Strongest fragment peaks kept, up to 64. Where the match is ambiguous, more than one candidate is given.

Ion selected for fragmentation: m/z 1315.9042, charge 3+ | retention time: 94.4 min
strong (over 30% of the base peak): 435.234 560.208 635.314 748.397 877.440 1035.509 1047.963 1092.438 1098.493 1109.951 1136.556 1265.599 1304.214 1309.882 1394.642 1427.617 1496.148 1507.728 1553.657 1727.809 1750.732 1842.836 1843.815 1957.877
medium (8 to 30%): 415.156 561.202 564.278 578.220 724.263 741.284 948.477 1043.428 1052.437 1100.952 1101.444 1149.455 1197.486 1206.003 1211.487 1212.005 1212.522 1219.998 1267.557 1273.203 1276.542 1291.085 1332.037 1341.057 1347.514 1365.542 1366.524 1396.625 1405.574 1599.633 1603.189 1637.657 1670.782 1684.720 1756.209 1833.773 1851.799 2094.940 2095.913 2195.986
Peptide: EGNNYYVDHGSEGTNITHDDGYLEETSAEIAEPYR
Confidence: very high, 99%
Modified residues: none
Calculated monoisotopic mass: 3944.6885 Da
Matched intensity: 88%
Bond coverage: 26 of 34
Species: Bacillus atrophaeus
Observed mass: 3944.691 Da
Stretches of unproven order: E1-N4, S11-E12, G13-N15, P33-R35
Labelled peaks: prec-H2O³⁺ at 1309.88, y3 at 435.23, y15 at 1727.81, y12 at 1394.64, y11 at 1265.60, y13 at 1507.73, y10 at 1136.56, y9 at 1035.51, y5 at 635.31, y17 at 1957.88, y27²⁺ at 1496.15, b5-H2O at 560.21, y18²⁺ at 1047.96, b9 at 1092.44, y16 at 1842.84, y6 at 748.40, y26²⁺ at 1427.62, y28²⁺ at 1553.66, b20²⁺ at 1109.95, b16 at 1750.73, y19²⁺ at 1098.49, y7 at 877.44, y30²⁺ at 1684.72, y8 at 948.48, y29²⁺ at 1603.19, b20-NH3²⁺ at 1101.44, b22²⁺ at 1220.00, b17 at 1851.80, y4 at 564.28, b5-NH3 at 561.20, y23²⁺ at 1291.09, b19²⁺ at 1052.44, b12 at 1365.54, b23²⁺ at 1276.54, b25²⁺ at 1405.57, b5 at 578.22, b22-NH3²⁺ at 1211.49, y14 at 1670.78, b24²⁺ at 1341.06, y19 at 2195.99, b6-NH3 at 724.26, b17-H2O at 1833.77, b6 at 741.28, b12-H2O at 1347.51, b29²⁺ at 1599.63, y18 at 2094.94, b15 at 1637.66, b20-H2O²⁺ at 1100.95, b32²⁺ at 1756.21, b24-H2O²⁺ at 1332.04, b19-H2O²⁺ at 1043.43, b4 at 415.16, b10 at 1149.46

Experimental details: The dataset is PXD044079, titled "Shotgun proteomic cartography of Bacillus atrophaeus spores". Organism: Bacillus atrophaeus ATCC 9372. Protein digestion was performed with trypsin. MS used: Q Exactive HF.